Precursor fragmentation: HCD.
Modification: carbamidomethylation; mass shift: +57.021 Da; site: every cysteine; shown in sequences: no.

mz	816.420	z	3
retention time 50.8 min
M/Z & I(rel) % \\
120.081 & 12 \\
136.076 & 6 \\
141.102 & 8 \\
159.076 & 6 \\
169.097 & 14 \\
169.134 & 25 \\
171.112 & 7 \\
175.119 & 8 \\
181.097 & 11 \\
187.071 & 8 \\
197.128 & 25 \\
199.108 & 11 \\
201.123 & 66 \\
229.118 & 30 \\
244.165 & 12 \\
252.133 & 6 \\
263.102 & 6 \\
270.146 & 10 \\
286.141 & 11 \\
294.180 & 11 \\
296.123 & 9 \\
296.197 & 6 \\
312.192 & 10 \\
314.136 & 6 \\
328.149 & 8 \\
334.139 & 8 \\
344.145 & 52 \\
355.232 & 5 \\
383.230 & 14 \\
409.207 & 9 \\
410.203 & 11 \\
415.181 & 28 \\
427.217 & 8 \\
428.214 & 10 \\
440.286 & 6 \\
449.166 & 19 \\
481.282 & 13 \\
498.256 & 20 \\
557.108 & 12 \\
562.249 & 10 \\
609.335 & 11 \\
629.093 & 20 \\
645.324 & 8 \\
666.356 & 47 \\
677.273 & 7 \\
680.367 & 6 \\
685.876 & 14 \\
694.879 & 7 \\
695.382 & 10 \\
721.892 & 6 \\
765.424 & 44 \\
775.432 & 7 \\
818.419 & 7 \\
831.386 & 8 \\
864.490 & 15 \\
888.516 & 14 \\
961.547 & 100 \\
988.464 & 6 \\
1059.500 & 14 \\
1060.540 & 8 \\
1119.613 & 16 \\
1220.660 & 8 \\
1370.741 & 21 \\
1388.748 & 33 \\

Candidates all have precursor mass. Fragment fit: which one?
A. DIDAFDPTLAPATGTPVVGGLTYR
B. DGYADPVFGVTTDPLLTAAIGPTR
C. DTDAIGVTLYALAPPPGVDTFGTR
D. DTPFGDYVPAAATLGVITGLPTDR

Choose A, DIDAFDPTLAPATGTPVVGGLTYR. The counts of b and y ions that match are 17 for A, 1 for B, 1 for C and 2 for D.

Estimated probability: 99%
Interpreted peaks: imm. F at 120.081, imm. Y at 136.076, internal AP-28 at 141.102, internal TG at 159.076, internal AP at 169.097, internal PV-28 at 169.134, internal GL at 171.112, y1 at 175.119, internal PT-18 at 181.097, internal DA at 187.071, internal PV at 197.128, internal PT at 199.108, a2 at 201.123, b2 at 229.118, internal PAT-18 at 252.133, internal FD at 263.102, internal PAT at 270.146, internal PTL-18 at 294.180, internal DPT-18 at 296.123, internal PVV at 296.197, internal PTL at 312.192, internal DPT at 314.136, internal DAF at 334.139, b3 at 344.145, internal PTLA at 383.230, b4 at 415.181, internal DPTL at 427.217, internal PATGT at 428.214, internal DAFD at 449.166, b5 at 562.249, y5 at 609.335, y6 at 666.356, b6 at 677.273, y14-18^2 at 685.876, y14^2 at 694.879, y14^2 M+1 at 695.382, y7 at 765.424, y8 at 864.490, y9 at 961.547, b9 at 988.464, b10 at 1059.500, y11 at 1119.613, y12 at 1220.660, y14-18 at 1370.741, y14 at 1388.748